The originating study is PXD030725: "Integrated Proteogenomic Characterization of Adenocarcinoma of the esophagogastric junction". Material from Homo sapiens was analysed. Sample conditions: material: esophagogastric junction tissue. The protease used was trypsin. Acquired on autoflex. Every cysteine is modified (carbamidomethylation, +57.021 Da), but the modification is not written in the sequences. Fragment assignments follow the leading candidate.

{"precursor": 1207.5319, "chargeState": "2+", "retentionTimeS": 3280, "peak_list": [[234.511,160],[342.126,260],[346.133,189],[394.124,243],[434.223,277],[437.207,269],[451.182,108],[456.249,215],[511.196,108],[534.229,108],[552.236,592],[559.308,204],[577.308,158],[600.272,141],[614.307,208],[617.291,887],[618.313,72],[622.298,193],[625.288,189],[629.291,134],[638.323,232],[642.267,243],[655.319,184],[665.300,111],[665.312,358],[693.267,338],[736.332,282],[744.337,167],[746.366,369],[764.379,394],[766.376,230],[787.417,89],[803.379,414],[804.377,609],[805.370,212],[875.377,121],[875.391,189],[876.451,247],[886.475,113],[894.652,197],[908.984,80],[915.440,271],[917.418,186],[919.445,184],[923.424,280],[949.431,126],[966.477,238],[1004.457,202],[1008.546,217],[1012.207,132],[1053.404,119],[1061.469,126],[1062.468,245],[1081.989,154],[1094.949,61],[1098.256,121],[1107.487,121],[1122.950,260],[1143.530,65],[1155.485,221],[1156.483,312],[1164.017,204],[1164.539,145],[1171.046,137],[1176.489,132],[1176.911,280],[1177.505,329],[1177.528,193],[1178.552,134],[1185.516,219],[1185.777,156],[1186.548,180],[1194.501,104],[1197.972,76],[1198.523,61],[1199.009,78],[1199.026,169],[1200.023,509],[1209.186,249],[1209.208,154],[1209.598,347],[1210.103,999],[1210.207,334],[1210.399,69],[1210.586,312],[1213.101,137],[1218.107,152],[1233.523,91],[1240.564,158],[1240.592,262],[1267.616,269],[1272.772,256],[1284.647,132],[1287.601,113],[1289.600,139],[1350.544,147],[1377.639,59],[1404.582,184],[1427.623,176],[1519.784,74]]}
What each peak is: y5 (617.291) | y6 (803.379) | y7 (917.418) | y8 (1004.457) | y9 (1061.469) | y10 (1176.489) | y11 (1289.600) | y15 2+ (875.377) | b4 (451.182) | b5 (552.236) | b6 (665.312) | b7 (764.379) | y5-NH3 (600.272) | y16-NH3 2+ (923.424) | y19-NH3 2+ (1081.989) | b5-H2O (534.229) | b7-H2O (746.366) | b10-H2O (1107.487) | precursor-H2O 2+ (1198.523) | precursor-NH3 2+ (1199.026)
Likeliest peptide: FSESTIVCNSLDGSNWGQEQR
How sure: almost certain
Lower-ranked matches: none in contention
Modifications: only the fixed ones | Chemical formula: C100H152N30O38S | Monoisotopic mass: 2413.0605 Da | Share of listed intensity explained: 24% | Cleavages seen: 11 of 20 | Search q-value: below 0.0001 | Order not shown by the fragments: F1-S4, C8-S10, G17-R21